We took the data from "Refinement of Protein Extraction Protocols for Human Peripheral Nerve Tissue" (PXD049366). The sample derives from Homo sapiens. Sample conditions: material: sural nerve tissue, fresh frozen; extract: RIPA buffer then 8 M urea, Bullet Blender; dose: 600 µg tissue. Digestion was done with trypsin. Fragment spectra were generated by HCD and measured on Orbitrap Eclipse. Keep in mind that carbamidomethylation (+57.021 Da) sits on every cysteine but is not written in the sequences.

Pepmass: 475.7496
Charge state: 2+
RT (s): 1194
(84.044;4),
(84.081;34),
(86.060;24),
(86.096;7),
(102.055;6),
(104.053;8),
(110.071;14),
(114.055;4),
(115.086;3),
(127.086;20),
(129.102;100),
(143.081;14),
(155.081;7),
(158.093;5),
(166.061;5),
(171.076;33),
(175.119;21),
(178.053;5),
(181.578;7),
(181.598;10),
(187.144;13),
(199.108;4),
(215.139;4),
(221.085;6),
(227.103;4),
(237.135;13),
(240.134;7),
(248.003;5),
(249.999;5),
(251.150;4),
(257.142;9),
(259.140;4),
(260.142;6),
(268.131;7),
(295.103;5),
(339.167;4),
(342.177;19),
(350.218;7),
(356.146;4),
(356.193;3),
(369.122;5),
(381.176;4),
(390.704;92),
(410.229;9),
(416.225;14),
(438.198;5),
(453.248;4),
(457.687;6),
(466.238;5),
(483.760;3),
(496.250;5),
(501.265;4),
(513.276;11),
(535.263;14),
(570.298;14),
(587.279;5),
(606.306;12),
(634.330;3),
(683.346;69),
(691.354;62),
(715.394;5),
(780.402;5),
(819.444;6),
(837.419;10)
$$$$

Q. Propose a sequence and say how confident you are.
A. MKGVVCTR
Posterior probability: 0.99
Runners-up: none close

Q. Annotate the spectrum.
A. 84.081 is imm K-NH3; 104.053 is imm M; 158.093 is y1-NH3; 175.119 is y1; 259.140 is y2-NH3; 260.142 is b2; 410.229 is y7++; 416.225 is b4; 535.263 is y4; 634.330 is y5; 691.354 is y6; 819.444 is y7